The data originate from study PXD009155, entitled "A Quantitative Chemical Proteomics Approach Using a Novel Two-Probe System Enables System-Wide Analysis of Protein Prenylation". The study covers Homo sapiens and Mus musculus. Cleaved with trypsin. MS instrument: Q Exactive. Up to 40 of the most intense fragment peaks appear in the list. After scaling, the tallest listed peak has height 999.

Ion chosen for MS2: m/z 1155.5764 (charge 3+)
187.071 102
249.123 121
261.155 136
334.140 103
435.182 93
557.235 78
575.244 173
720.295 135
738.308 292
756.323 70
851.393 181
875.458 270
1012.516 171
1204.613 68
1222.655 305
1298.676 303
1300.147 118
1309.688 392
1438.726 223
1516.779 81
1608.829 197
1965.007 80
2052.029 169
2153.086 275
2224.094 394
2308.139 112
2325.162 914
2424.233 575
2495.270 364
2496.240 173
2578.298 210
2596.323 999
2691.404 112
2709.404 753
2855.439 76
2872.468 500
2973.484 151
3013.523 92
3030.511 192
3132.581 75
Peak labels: y2 261.155, y8 875.458, y9 1012.516, y11 1222.655, y12 1309.688, y13 1438.726, y14 1608.829, y17 1965.007, y18 2052.029, y19 2153.086, y20 2224.094, y21 2325.162, y22 2424.233, y23 2495.270, y24 2596.323, y24 2+ 1298.676, y25 2709.404, y26 2872.468, y27 2973.484, y28 3030.511, b2 187.071, b3 334.140, b4 435.182, b7 756.323, y21-NH3 2308.139, y24-H2O 2578.298, y25-H2O 2691.404, y26-NH3 2855.439, y28-NH3 3013.523, b6-H2O 575.244, b7-H2O 738.308, b8-H2O 851.393, int FT 249.123
Suggested sequence: GEFTGTYITAVTATSNEIK[+42.0106]ESPLHGTQNTINK
Assignment confidence: fairly confident
PTMs: acetylation on K19; Precursor mass error: -1.0 ppm; Species: Gallus gallus; Observed mass: 3463.707 Da; Stretches of unproven order: G1-E2, N16-I18, P22-L23, G25-I30, N31-K32